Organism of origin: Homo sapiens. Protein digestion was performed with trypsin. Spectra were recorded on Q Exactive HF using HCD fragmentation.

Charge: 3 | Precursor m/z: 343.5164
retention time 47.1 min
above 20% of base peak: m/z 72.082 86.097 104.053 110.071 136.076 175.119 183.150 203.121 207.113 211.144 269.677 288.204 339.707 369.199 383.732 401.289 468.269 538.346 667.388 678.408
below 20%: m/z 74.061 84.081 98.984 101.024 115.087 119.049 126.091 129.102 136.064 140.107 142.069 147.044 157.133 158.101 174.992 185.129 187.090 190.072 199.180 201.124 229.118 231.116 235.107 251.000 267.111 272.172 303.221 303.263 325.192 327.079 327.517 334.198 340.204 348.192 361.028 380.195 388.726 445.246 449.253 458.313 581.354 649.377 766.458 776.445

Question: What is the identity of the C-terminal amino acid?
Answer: Arginine, R.

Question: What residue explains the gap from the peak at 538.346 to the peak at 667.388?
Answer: Spacing 129.042 -> glutamate (E), residue mass 129.043.

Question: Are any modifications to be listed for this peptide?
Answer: Modifications to report: none.

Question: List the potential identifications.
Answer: MMVEHLLR [99%]

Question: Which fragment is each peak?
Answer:
immonium V 72.082
immonium L/I 86.097
immonium M 104.053
immonium H 110.071
y(1) 175.119
internal VE-CO 201.124
internal MV-CO 203.121
internal VE 229.118
internal MV 231.116
internal EH 267.111
y(4)(2+) 269.677
y(2) 288.204
y(5)-H2O(2+) 325.192
y(5)(2+) 334.198
internal EHL 380.195
y(6)(2+) 383.732
y(3) 401.289
y(7)(2+) 449.253
y(4) 538.346
y(5)-H2O 649.377
y(5) 667.388
y(6) 766.458

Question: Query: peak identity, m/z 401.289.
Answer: What appears at m/z 401.289 is y(3), namely the last 3 residues (LLR), charge 1+.

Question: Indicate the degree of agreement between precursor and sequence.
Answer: m/z (calc) = 343.5175; error = -3.2 ppm.